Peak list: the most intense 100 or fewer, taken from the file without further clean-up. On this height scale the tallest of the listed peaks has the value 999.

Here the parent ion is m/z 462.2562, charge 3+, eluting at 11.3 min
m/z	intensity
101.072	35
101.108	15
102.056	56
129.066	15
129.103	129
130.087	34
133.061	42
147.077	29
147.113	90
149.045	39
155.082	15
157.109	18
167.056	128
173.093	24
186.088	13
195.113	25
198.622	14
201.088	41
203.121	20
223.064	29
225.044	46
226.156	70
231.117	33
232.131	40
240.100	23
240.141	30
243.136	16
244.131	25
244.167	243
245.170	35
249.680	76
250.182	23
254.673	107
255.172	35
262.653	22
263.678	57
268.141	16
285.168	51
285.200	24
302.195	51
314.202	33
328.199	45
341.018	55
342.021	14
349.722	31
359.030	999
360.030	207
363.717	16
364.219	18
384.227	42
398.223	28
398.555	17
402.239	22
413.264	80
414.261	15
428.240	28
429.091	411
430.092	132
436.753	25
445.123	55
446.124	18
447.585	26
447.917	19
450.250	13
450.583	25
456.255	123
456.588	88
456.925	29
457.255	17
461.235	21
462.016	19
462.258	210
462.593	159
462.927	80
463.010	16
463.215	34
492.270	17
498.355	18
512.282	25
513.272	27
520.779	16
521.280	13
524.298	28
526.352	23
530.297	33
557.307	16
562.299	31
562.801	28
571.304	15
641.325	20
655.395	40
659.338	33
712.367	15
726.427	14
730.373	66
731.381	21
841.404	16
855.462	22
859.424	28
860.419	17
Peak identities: 147.113 (y1) | 244.167 (y2) | 402.239 (y4) | 530.297 (y5) | 659.338 (y6) | 730.373 (y7) | 859.424 (y8) | 285.168 (b2) | 413.264 (b3) | 526.352 (b4) | 263.678 (b4 2+) | 655.395 (b5) | 328.199 (b5 2+) | 726.427 (b6) | 363.717 (b6 2+) | 428.240 (b7 2+) | 492.270 (b8 2+) | 520.779 (b9 2+) | 571.304 (b10 2+) | 129.103 (y1-H2O) | 130.087 (y1-NH3) | 226.156 (y2-H2O) | 384.227 (y4-H2O) | 512.282 (y5-H2O) | 513.272 (y5-NH3) | 641.325 (y6-H2O) | 712.367 (y7-H2O) | 841.404 (y8-H2O) | 268.141 (b2-NH3) | 198.622 (b3-NH3 2+) | 254.673 (b4-H2O 2+) | 562.299 (b10-H2O 2+) | 498.355 (a4) | 456.255 (p-H2O 3+) | 462.258 (p 3+) | 101.072 (immonium Q) | 101.108 (immonium K) | 102.056 (immonium E) | 245.170 (y2 isotope) | 255.172 (b4-H2O 2+ isotope) | 456.588 (p-H2O 3+ isotope) | 456.925 (p-H2O 3+ 2nd isotope) | 462.593 (p 3+ isotope) | 462.927 (p 3+ 2nd isotope) | 521.280 (b9 2+ isotope) | 562.801 (b10-H2O 2+ isotope) | 731.381 (y7 isotope)
Top hit: RQKLEAEQGTPK, high, 99%
Mods: none
Formula: C58H101N19O20
Error: -0.2 ppm
Backbone bonds with an ion: 10 of 11
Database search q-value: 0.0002
Measured neutral mass: 1383.747 Da

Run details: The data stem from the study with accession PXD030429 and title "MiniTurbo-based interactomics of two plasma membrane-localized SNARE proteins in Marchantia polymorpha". Source organism: Marchantia polymorpha. enzyme=trypsin. Instrument and fragmentation method: Q Exactive, HCD.